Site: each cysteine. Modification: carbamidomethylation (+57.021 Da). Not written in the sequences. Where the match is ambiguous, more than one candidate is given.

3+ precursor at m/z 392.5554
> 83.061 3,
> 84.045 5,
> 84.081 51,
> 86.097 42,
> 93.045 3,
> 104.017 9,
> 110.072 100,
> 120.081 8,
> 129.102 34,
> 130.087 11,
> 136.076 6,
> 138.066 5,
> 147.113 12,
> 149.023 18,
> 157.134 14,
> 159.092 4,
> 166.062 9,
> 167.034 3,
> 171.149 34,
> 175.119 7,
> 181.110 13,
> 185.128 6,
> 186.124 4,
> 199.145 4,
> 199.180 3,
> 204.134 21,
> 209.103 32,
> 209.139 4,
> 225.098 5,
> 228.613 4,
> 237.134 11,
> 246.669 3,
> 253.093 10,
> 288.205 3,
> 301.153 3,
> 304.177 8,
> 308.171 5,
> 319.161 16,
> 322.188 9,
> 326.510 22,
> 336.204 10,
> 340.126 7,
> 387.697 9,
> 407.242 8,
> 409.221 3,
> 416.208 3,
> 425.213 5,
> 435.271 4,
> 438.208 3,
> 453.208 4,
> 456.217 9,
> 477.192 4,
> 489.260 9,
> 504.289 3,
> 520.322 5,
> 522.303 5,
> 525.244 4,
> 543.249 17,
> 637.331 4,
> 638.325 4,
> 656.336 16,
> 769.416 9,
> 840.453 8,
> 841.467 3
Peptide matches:
#1 VVHAILSHN[+0.9840]GK, 0.99
Bond coverage: 9 of 10 | Protein match: Calreticulin (M513_04102, A0A085NG03) | Precursor neutral mass: 1174.644 Da
Assigned peaks:
- 84.08: immonium K-NH3
- 86.10: immonium L/I
- 110.07: immonium H
- 129.10: y1-H2O+
- 130.09: y1-NH3+
- 147.11: y1+
- 157.13: int. AI-CO
- 171.15: a2+
- 181.11: int. HA-CO
- 185.13: int. AI
- 186.12: y2-H2O+
- 199.15: b2+
- 204.13: y2+
- 209.10: int. HA
- 209.14: int. VH-CO
- 225.10: int. SH
- 228.61: y4++
- 237.13: int. VH
- 253.09: int. HN[+0.9840]
- 301.15: y3-H2O+
- 308.17: int. VHA
- 319.16: y3+
- 322.19: int. HAI
- 326.51: y9+++
- 336.20: b3+
- 340.13: int. SHN[+0.9840]
- 407.24: b4+
- 435.27: int. HAIL
- 438.21: y4-H2O+
- 453.21: int. LSHN[+0.9840]
- 456.22: y4+
- 489.26: y9++
- 520.32: b5+
- 525.24: y5-H2O+
- 543.25: y5+
- 638.33: y6-H2O+
- 656.34: y6+
- 769.42: y7+
- 840.45: y8+

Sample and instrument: Organism: Trichuris suis. Proteolysis was carried out with trypsin. MS/MS acquired on Q Exactive.